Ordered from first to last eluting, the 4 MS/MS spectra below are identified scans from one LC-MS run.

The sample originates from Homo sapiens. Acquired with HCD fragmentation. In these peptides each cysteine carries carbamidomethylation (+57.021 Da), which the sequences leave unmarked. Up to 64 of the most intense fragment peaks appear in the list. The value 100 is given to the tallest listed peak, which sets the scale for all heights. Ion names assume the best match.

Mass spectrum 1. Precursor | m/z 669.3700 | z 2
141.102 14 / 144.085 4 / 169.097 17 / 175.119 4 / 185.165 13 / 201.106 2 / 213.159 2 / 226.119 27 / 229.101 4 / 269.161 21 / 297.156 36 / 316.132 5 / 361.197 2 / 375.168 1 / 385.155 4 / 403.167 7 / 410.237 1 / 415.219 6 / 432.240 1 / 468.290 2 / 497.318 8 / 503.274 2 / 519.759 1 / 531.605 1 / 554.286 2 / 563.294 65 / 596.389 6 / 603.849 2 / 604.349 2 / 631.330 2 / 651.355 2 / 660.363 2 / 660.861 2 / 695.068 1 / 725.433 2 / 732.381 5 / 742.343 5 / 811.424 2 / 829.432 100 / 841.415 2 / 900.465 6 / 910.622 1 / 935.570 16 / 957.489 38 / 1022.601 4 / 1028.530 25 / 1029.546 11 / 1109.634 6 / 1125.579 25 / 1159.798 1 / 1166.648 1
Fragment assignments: 175.119 is y1 +R, 361.197 is y2 +W, 503.274 is y4 +AA, 631.330 is y5 +Q, 732.381 is y6 +T, 829.432 is y7 +P, 415.219 is y7^2, 900.465 is y8 +A, 957.489 is y9 +G, 1028.530 is y10 +A, 1125.579 is y11 +P, 563.294 is y11^2, 213.159 is b2 +LV, 811.424 is y7-H2O, 554.286 is y11-H2O^2, 185.165 is a2, 660.363 is precursor-H2O^2, 660.861 is precursor-NH3^2, 141.102 is internal-PA-CO, 169.097 is internal-PA, 226.119 is internal-PAG, 297.156 is internal-PAGA
ID: LVPAGAPTQAAWR
Conf.: 99%
Bond coverage: 10 of 12
From protein: Phosphatidylinositol-3,5-bisphosphate 3-phosphatase MTMR14 (MTMR14, Q8NCE2)
Protein's organism: Homo sapiens
Order not shown by the fragments: L1-V2

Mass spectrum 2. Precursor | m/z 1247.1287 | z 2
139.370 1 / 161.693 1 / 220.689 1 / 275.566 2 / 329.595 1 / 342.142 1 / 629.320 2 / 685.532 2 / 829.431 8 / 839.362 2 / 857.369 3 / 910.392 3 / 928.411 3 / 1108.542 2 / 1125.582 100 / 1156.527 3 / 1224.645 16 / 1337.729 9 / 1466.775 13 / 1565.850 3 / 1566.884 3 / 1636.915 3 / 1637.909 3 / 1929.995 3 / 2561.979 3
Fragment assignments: 829.431 is y7, 1125.582 is y11, 1224.645 is y12 +V, 1337.729 is y13 +L, 1466.775 is y14 +E, 1565.850 is y15 +V, 857.369 is b8, 928.411 is b9 +A, 1156.527 is b11 +VE, 1108.542 is y11-NH3, 839.362 is b8-H2O, 910.392 is b9-H2O
ID: ATGSFTYEAVELVPAGAPTQAAWR
Conf.: 90%
Bond coverage: 7 of 23
From protein: Phosphatidylinositol-3,5-bisphosphate 3-phosphatase MTMR14 (MTMR14, Q8NCE2)
Protein's organism: Homo sapiens
Order not shown by the fragments: A1-E8, P14-A17, P18-R24

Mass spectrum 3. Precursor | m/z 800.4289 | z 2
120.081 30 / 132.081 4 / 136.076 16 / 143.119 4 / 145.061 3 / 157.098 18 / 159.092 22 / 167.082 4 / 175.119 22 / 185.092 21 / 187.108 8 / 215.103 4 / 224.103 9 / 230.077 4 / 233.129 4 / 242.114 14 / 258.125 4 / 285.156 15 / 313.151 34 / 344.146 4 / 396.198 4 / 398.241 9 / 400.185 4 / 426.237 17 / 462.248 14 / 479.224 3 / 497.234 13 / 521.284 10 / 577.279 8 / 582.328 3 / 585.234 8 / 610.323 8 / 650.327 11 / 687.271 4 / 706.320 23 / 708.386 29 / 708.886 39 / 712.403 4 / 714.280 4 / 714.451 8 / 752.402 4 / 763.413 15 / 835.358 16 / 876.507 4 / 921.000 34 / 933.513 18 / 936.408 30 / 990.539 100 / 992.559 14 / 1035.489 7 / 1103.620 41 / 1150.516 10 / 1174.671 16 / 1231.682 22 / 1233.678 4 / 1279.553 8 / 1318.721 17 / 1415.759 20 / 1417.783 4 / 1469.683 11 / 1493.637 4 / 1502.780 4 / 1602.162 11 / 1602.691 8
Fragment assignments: 175.119 is y1 +R, 521.284 is y4 +QFA, 650.327 is y5 +E, 763.413 is y6 +L, 876.507 is y7 +L, 933.513 is y8 +G, 990.539 is y9 +G, 1103.620 is y10 +I, 1174.671 is y11 +A, 1231.682 is y12 +G, 1318.721 is y13 +S, 1415.759 is y14 +P, 708.386 is y14^2, 1502.780 is y15 +S, 185.092 is b2 +PS, 497.234 is b6, 610.323 is b7 +I, 167.082 is b2-H2O, 479.224 is b6-H2O, 157.098 is a2, 582.328 is a7, 145.061 is internal-SG, 224.103 is internal-PSG-H2O, 242.114 is internal-PSG, 313.151 is internal-PSGA, 426.237 is internal-PSGAI, 120.081 is imm(F), 708.886 is y14^2 iso1
ID: PSPSGAIGGLLEQFAR
Conf.: 99%
Bond coverage: 13 of 15
From protein: Phosphatidylinositol-3,5-bisphosphate 3-phosphatase MTMR14 (MTMR14, Q8NCE2)
Protein's organism: Homo sapiens
Order not shown by the fragments: Q13-A15

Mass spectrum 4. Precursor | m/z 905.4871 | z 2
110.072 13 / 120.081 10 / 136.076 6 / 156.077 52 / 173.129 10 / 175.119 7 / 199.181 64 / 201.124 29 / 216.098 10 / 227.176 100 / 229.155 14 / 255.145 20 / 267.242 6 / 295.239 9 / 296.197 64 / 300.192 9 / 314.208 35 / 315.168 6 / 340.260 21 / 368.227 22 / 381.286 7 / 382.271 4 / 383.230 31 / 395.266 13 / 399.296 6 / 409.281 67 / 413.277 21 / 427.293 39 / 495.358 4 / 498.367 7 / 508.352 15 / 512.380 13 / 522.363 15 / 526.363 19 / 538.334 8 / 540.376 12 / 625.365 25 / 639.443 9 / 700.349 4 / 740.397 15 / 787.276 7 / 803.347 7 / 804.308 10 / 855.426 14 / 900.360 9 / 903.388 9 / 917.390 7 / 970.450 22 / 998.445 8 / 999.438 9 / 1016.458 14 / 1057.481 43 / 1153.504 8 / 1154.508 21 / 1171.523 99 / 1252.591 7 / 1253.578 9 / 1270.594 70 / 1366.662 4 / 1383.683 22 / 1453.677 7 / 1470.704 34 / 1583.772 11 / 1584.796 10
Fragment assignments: 156.077 is y1 +H, 255.145 is y2 +V, 368.227 is y3 +L, 538.334 is y5 +GL, 625.365 is y6 +S, 740.397 is y7 +D, 855.426 is y8 +D, 970.450 is y9 +D, 1057.481 is y10 +S, 1171.523 is y11 +N, 1270.594 is y12 +V, 1383.683 is y13 +L, 1470.704 is y14 +S, 1583.772 is y15 +L, 227.176 is b2 +LL, 340.260 is b3 +L, 427.293 is b4 +S, 540.376 is b5 +L, 639.443 is b6 +V, 1153.504 is y11-H2O, 1154.508 is y11-NH3, 1252.591 is y12-H2O, 1253.578 is y12-NH3, 1366.662 is y13-NH3, 1453.677 is y14-NH3, 409.281 is b4-H2O, 522.363 is b5-H2O, 199.181 is a2, 399.296 is a4, 512.380 is a5, 173.129 is internal-LS-CO, 201.124 is internal-LS, 296.197 is internal-LLS-H2O, 300.192 is internal-SLV, 314.208 is internal-LLS, 413.277 is internal-LSLV, 110.072 is imm(H)
ID: LLLSLVNSDDDSGLLVH
Conf.: 99%
Bond coverage: 14 of 16
From protein: Phosphatidylinositol-3,5-bisphosphate 3-phosphatase MTMR14 (MTMR14, Q8NCE2)
Protein's organism: Homo sapiens
Order not shown by the fragments: G13-L14